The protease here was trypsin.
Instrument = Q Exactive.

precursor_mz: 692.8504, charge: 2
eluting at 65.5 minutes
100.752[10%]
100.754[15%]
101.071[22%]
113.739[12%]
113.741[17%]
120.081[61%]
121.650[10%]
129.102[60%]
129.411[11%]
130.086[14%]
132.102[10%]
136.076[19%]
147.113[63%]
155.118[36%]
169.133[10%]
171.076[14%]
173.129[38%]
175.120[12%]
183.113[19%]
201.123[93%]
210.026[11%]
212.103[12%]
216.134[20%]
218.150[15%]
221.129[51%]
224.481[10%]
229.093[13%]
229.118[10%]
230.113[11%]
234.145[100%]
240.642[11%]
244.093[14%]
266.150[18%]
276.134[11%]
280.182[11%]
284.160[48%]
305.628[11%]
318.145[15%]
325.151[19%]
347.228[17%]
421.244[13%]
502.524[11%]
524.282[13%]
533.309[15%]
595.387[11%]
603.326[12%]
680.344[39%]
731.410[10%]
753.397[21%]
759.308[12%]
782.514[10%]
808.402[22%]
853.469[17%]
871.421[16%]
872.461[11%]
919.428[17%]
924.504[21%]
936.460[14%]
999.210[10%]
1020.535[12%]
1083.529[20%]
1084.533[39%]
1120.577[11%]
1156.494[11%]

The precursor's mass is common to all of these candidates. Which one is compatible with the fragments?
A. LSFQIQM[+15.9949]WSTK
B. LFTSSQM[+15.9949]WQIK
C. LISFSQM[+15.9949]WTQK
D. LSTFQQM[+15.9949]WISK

D - LSTFQQM[+15.9949]WISK. Count of matched b and y ions: 2 for A, 2 for B, 1 for C and 9 for D.

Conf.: confident, 99%
Annotated peaks: 101.07 (immonium Q) | 120.08 (immonium F) | 129.10 (y1-H2O+) | 130.09 (y1-NH3+) | 147.11 (y1+) | 173.13 (a2+) | 183.11 (b2-H2O+) | 201.12 (b2+) | 216.13 (y2-H2O+) | 234.15 (y2+) | 276.13 (FQ internal) | 284.16 (b3-H2O+) | 347.23 (y3+) | 533.31 (y4+) | 680.34 (y5+) | 808.40 (y6+) | 872.46 (y7-CH4SO+) | 919.43 (y7-NH3+) | 936.46 (y7+) | 1083.53 (y8+) | 1120.58 (y9-CH4SO+)